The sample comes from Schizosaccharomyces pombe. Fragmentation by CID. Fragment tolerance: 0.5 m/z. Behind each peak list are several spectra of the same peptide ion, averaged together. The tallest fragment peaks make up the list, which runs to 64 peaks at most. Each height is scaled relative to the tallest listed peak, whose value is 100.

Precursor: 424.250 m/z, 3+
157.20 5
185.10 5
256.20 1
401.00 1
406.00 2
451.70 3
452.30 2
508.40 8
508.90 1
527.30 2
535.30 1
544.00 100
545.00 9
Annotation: y7(2+) at 451.70, y8(2+) at 508.40, y9(2+) at 544.00, b2 at 185.10
Suggested sequence: AIALDKEEILR, strong, 90%
Mods: none | Molecular formula: C56H99N15O18 | Protein's organism: Schizosaccharomyces pombe